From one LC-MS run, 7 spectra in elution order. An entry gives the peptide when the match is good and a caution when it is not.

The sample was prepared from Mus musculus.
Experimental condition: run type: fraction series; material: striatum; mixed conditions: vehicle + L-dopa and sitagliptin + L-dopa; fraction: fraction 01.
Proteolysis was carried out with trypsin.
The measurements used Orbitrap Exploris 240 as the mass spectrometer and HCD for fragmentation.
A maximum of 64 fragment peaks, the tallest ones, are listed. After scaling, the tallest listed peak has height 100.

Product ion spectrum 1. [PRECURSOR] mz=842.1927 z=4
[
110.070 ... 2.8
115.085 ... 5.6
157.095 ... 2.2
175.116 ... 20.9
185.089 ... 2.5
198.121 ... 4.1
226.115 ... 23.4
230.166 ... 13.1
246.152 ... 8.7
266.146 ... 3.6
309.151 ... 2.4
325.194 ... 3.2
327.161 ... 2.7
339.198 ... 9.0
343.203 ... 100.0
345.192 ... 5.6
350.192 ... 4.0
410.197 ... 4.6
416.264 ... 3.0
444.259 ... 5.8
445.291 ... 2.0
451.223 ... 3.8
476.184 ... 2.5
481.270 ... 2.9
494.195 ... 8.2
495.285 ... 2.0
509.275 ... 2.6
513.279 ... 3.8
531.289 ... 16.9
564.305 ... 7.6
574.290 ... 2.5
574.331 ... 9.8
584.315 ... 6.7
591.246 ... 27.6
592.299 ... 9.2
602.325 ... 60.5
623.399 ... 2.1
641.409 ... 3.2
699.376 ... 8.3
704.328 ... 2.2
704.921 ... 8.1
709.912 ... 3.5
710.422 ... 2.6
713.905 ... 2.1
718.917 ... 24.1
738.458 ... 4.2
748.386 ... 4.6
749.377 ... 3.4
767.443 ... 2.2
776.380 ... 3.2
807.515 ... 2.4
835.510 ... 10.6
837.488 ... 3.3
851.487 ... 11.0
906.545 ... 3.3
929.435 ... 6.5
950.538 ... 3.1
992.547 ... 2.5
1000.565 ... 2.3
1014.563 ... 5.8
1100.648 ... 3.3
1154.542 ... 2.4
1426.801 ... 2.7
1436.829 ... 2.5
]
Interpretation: (tmt)-DVSAPPPVSK(tmt)PPAPTQPSPQPQIPC(triox)PAR
How sure: highly likely
Cleavages seen: 19 of 27
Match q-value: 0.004
Protein match: Pyruvate dehydrogenase protein X component, mitochondrial (Pdhx, Q8BKZ9)
Protein's organism: Mus musculus
Peak assignments:
mz,ion
175.116,y1
246.152,y2
343.203,y3
494.195,y4
591.246,y5
704.328,y6
929.435,y8
1154.542,y10
345.192,b1
444.259,b2
531.289,b3
602.325,b4
699.376,b5
992.547,b8
1436.829,b10
718.917,b10++
767.443,b11++
851.487,b13++
950.538,b15++
1014.563,b16++
325.194,y3-H2O
476.184,y4-H2O
513.279,b3-H2O
584.315,b4-H2O
709.912,b10-H2O++
416.264,a2
574.331,a4
157.095,internal-PS-CO
185.089,internal-PS
198.121,internal-QP-CO
226.115,internal-QP
266.146,internal-APP
309.151,internal-PTQ-H2O
327.161,internal-PTQ
339.198,internal-PQI
410.197,internal-QPSP
445.291,internal-SK(tmt)
451.223,internal-PQPQ
564.305,internal-PQPQI
592.299,internal-PPAPTQ
623.399,internal-K(tmt)PPA
641.409,internal-PVSK(tmt)
738.458,internal-PPVSK(tmt)
835.510,internal-PPPVSK(tmt)
230.166,whole tag

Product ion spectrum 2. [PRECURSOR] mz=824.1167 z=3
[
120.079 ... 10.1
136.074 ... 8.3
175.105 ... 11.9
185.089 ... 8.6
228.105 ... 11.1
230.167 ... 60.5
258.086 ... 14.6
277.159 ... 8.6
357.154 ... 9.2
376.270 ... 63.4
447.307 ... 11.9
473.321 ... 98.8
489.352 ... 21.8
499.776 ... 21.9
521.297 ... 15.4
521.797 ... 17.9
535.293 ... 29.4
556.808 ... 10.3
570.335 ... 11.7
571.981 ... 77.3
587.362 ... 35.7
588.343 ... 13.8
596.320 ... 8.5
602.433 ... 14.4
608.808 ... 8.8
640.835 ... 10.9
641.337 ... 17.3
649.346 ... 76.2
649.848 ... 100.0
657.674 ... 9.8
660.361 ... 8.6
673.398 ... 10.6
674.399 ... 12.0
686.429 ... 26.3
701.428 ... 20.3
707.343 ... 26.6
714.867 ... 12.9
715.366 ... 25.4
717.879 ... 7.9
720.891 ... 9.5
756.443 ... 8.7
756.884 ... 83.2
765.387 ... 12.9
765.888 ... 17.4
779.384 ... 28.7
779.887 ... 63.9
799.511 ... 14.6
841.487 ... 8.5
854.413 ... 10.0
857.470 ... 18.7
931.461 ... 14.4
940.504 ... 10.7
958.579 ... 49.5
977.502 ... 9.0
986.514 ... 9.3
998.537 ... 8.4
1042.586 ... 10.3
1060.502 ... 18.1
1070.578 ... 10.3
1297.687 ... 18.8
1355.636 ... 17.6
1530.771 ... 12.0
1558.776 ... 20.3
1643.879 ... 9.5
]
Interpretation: (tmt)-RLQEQN(deam)AIDMEIIVNPK(tmt)
How sure: less likely
Lower-ranked matches: (tmt)-RLQEQ(deam)NAIDMEIIVNPK(tmt) [less likely]
Peak assignments (first sequence):
mz,ion
376.270,y1
473.321,y2
587.362,y3
686.429,y4
799.511,y5
986.514,y15++
756.443,b4
1070.578,b7
649.848,b9++
715.366,b10++
1558.776,b11
779.887,b11++
570.335,y3-NH3
977.502,y15-H2O++
640.835,b9-H2O++
641.337,b9-NH3++
1530.771,a11
230.167,whole tag

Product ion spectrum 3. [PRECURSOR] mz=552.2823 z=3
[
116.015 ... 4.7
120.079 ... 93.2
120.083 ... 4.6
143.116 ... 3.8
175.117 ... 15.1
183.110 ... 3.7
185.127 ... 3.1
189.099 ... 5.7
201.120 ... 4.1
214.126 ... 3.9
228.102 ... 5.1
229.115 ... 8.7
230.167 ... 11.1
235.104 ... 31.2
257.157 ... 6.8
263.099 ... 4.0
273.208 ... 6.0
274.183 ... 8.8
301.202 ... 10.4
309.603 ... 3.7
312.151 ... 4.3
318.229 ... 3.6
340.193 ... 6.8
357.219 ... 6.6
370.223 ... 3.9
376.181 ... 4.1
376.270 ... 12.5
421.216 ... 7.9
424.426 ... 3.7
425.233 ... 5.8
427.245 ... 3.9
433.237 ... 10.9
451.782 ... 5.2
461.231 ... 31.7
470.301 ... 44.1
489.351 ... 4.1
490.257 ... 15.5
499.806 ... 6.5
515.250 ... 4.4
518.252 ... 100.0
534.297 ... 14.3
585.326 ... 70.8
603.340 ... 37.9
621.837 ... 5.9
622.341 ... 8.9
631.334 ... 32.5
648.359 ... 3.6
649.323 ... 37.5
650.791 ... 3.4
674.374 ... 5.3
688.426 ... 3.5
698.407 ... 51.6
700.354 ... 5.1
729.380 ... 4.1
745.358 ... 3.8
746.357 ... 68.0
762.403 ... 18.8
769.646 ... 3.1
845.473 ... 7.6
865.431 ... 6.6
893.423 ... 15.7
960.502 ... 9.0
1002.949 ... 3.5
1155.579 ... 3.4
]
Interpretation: (tmt)-AC(cam)GLN(deam)FIDLM(ox)VR
How sure: highly likely
Cleavages seen: 11 of 11
Protein match: Synaptic vesicle membrane protein VAT-1 homolog-like (Vat1l, Q80TB8)
Protein's organism: Mus musculus
Peak assignments:
mz,ion
175.117,y1
274.183,y2
421.216,y3
534.297,y4
649.323,y5
762.403,y6
301.202,b1
461.231,b2
518.252,b3
631.334,b4
746.357,b5
893.423,b6
257.157,y2-NH3
357.219,y3-CH4SO
470.301,y4-CH4SO
585.326,y5-CH4SO
698.407,y6-CH4SO
845.473,y7-CH4SO
960.502,y8-CH4SO
273.208,a1
433.237,a2
490.257,a3
603.340,a4
865.431,a6
201.120,internal-LN(deam)-CO
229.115,internal-LN(deam)
235.104,internal-N(deam)F-CO
263.099,internal-N(deam)F
376.181,internal-LN(deam)F
120.079,immonium F
230.167,whole tag

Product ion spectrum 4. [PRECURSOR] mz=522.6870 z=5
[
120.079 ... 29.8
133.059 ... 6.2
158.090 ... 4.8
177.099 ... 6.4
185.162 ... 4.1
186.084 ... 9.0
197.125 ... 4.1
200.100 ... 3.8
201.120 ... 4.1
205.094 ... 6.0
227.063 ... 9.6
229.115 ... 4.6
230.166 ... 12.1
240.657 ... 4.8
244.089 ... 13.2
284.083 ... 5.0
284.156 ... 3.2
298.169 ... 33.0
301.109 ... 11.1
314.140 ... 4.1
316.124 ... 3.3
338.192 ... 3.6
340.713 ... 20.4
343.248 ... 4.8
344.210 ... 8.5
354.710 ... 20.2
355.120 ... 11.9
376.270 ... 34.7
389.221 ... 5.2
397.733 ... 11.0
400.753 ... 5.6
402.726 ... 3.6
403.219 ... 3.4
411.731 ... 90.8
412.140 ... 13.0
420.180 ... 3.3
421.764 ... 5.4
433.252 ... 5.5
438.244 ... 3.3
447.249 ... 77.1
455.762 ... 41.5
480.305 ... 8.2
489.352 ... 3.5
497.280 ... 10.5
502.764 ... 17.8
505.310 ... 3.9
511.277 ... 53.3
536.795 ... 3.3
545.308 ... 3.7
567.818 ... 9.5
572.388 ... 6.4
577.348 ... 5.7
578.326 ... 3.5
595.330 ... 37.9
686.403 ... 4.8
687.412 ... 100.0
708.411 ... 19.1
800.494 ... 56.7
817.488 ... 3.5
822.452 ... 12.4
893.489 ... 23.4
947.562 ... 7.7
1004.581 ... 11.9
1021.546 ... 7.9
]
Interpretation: (tmt)-LHDINAQLVEDQGFLDT(-h2o)LK(tmt)
How sure: highly likely
Lower-ranked matches: (tmt)-LHDINAQLVEDQGFLD(-h2o)TLK(tmt) [less likely]
Cleavages seen: 15 of 18
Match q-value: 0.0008
Protein match: AP-1 complex subunit beta-1 (Ap1b1, O35643)
Protein's organism: Mus musculus
Peak assignments (first sequence):
mz,ion
376.270,y1
489.352,y2
572.388,y3
687.412,y4
344.210,y4++
800.494,y5
400.753,y5++
947.562,y6
1004.581,y7
343.248,b1
480.305,b2
240.657,b2++
595.330,b3
298.169,b3++
708.411,b4
354.710,b4++
822.452,b5
411.731,b5++
893.489,b6
447.249,b6++
1021.546,b7
511.277,b7++
567.818,b8++
402.726,b5-H2O++
403.219,b5-NH3++
438.244,b6-H2O++
502.764,b7-NH3++
158.090,internal-NA-CO
177.099,internal-GF-CO
186.084,internal-NA
197.125,internal-T(-h2o)L
200.100,internal-AQ
201.120,internal-DI-CO
205.094,internal-GF
229.115,internal-DI
244.089,internal-DQ
301.109,internal-DQG
314.140,internal-NAQ
120.079,immonium F
230.166,whole tag

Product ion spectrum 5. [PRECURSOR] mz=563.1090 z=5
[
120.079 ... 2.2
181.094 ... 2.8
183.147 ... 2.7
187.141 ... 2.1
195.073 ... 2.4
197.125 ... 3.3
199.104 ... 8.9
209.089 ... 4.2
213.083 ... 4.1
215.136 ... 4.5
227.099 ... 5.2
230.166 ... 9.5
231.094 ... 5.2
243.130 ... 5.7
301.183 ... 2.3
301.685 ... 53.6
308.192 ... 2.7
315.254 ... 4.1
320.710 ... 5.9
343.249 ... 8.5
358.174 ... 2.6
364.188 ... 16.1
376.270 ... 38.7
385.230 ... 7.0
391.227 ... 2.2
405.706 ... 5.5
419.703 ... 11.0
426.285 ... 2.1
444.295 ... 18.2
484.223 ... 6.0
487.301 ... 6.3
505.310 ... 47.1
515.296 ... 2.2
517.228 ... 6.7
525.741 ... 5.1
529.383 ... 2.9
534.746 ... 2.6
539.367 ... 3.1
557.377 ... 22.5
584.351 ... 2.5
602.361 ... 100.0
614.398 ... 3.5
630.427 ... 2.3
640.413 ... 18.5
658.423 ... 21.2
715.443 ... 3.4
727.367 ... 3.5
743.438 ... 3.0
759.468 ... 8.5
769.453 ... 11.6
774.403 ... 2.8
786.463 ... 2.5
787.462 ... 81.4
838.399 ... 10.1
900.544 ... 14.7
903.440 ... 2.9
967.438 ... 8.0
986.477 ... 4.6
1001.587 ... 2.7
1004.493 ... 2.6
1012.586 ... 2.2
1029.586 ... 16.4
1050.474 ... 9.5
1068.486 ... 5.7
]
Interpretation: not identified

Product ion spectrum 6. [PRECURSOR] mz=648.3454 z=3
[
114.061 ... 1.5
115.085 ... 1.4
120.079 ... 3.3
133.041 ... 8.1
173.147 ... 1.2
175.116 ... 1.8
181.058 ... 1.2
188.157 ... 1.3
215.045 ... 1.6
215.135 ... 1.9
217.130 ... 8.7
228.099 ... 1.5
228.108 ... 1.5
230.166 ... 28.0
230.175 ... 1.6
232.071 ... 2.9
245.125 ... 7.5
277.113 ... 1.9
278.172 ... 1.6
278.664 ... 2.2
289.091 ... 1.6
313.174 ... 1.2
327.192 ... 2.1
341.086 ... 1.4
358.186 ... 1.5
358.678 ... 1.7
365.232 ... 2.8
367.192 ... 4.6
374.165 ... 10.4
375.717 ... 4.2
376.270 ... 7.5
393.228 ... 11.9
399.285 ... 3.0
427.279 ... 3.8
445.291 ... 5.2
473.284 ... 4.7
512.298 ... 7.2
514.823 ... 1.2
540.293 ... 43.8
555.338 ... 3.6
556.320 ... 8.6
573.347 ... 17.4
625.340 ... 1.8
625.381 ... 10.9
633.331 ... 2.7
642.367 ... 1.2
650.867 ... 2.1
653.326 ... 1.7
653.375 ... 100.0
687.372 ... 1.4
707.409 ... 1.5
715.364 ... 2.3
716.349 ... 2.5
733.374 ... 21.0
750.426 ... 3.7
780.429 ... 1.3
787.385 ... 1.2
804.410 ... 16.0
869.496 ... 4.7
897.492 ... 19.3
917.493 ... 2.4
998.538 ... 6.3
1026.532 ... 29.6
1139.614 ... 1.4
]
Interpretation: (tmt)-YFLPFELAC(cam)QS(-h2o)K(tmt)
How sure: highly likely
Cleavages seen: 11 of 11
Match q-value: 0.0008
Peak assignments:
mz,ion
376.270,y1
445.291,y2
573.347,y3
733.374,y4
367.192,y4++
804.410,y5
917.493,y6
393.228,b1
540.293,b2
653.375,b3
750.426,b4
897.492,b5
1026.532,b6
1139.614,b7
427.279,y2-H2O
555.338,y3-H2O
556.320,y3-NH3
278.172,y3-H2O++
278.664,y3-NH3++
715.364,y4-H2O
716.349,y4-NH3
358.186,y4-H2O++
358.678,y4-NH3++
787.385,y5-NH3
365.232,a1
512.298,a2
625.381,a3
869.496,a5
998.538,a6
217.130,internal-PF-CO
232.071,internal-AC(cam)
245.125,internal-PF
277.113,internal-FE
289.091,internal-C(cam)Q
374.165,internal-PFE
120.079,immonium F
133.041,immonium C(cam)
230.166,whole tag

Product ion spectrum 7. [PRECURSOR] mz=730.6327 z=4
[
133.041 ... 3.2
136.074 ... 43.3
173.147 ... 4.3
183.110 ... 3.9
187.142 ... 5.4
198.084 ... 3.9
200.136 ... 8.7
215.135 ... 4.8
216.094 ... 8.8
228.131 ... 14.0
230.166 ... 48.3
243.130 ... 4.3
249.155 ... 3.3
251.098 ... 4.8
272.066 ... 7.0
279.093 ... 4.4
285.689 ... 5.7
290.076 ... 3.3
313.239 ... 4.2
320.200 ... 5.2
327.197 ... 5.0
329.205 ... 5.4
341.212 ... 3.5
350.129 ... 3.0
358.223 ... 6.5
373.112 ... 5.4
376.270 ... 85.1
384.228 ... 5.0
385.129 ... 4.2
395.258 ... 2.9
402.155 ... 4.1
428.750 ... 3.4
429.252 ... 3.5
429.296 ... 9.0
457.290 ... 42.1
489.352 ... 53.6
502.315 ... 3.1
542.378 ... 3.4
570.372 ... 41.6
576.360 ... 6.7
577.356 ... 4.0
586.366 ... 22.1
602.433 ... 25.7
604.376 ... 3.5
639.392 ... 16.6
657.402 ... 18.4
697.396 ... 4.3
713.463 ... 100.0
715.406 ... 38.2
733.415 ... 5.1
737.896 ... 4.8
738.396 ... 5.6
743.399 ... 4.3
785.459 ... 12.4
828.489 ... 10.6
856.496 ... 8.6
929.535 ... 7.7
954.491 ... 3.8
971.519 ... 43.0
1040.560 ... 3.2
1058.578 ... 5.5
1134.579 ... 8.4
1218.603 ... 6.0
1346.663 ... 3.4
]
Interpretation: unidentified